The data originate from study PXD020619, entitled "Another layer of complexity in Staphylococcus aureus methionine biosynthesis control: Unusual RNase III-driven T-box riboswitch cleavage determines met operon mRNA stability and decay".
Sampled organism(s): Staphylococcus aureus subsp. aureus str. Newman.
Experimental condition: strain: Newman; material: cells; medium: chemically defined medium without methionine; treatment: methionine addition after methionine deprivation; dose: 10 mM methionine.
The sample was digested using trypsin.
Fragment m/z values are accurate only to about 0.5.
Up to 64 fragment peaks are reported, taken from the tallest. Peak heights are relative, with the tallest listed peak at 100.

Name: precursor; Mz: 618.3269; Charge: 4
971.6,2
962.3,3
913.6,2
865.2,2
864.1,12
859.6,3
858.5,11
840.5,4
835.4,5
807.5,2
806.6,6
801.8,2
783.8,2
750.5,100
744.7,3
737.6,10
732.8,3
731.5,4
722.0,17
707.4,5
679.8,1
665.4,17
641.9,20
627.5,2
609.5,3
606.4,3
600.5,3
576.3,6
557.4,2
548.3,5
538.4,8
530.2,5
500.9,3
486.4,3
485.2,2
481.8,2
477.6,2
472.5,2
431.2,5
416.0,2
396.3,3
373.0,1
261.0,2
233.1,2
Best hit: FLSSLPVGGIGLDFVHDNGYNLK[+8.0142]
Confidence: 50%
Runners-up: FLSSLPVGGLGLDFVHDNGYNLK[+8.0142] [50%]
The sequence fits with Ile and with Leu.
Interpreted peaks (best match): y13^2 750.5 | y18^3 641.9 | y12^2 722.0 | y11^2 665.4 | y16^2 864.1 | b9 858.5 | y21^3 737.6 | b5 548.3 | y15^2 835.4 | b9-H2O 840.5 | y18^2 962.3 | b9 iso1 859.6 | y17^2 913.6 | b6-H2O 627.5